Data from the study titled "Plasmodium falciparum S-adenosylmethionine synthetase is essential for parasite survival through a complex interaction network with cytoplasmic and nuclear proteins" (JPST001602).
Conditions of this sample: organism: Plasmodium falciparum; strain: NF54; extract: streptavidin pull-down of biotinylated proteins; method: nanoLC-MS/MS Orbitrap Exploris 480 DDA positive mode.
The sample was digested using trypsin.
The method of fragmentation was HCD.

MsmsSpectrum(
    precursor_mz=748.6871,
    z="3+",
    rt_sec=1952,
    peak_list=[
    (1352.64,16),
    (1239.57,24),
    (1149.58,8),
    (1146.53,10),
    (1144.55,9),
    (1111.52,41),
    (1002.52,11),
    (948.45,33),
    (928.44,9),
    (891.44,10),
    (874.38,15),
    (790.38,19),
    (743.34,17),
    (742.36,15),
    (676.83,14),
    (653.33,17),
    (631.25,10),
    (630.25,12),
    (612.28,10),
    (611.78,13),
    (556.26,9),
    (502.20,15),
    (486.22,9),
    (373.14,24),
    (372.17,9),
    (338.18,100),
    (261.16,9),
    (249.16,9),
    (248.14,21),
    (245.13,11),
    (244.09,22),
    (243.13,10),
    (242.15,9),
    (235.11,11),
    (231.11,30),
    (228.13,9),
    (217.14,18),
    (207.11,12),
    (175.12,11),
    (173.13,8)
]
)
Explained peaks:
* 175.12 = y_1
* 338.18 = y_2
* 653.33 = y_5
* 790.38 = y_6
* 891.44 = y_7
* 948.45 = y_8
* 1111.52 = y_9
* 556.26 = y_9++
* 1239.57 = y_10
* 1352.64 = y_11
* 676.83 = y_11++
* 742.36 = y_12++
* 611.78 = y_10-NH3++
* 372.17 = b_3-H2O
* 502.20 = b_4-NH3
* 630.25 = b_5-H2O
* 631.25 = b_5-NH3
* 743.34 = b_6-H2O
* 874.38 = b_7-H2O
* 248.14 = a_2
* 217.14 = internal LM-CO
* 242.15 = internal IQ
* 243.13 = internal EL
* 244.09 = internal NE
* 245.13 = internal LM
* 486.22 = internal NEEL
Candidates, best first:
* QFNEELMIQYGTHSIDYR	0.99
Monoisotopic mass: 2243.0317 Da | Mass error: +3.5 ppm | Explained intensity: 75% | Bonds covered: 10 of 17 | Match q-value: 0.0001 | Precursor neutral mass: 2243.039 Da